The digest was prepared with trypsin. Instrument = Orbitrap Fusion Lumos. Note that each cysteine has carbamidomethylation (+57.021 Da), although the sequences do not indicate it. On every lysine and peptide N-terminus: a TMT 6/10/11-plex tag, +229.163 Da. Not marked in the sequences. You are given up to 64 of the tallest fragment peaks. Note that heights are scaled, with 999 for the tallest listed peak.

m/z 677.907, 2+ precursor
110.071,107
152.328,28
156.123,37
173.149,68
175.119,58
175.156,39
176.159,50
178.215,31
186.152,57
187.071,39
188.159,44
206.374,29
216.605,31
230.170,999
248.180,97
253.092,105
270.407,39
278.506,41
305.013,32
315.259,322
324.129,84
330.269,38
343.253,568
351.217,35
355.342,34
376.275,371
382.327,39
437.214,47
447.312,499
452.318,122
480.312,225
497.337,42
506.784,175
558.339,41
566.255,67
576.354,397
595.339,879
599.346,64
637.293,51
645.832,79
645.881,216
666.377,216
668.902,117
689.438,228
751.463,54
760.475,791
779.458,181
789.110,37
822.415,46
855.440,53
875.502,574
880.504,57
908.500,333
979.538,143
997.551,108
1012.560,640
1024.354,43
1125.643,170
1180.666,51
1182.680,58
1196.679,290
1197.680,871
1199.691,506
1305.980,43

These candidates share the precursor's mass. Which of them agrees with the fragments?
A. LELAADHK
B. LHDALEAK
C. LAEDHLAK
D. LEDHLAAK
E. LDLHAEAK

B. Matched b and y fragment ions: 5 for A, 15 for B, 7 for C, 7 for D and 9 for E.

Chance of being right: 0.99
Marked peaks: 376.275 [y1], 447.312 [y2], 576.354 [y3], 689.438 [y4], 760.475 [y5], 875.502 [y6], 1012.560 [y7], 506.784 [y7++], 343.253 [b1], 480.312 [b2], 595.339 [b3], 666.377 [b4], 779.458 [b5], 908.500 [b6], 979.538 [b7], 558.339 [y3-H2O], 315.259 [a1], 452.318 [a2], 751.463 [a5], 880.504 [a6], 668.902 [precursor-H2O++], 187.071 [DA internal], 253.092 [HD internal], 324.129 [HDA internal], 437.214 [HDAL internal], 110.071 [imm H], 230.170 [whole tag]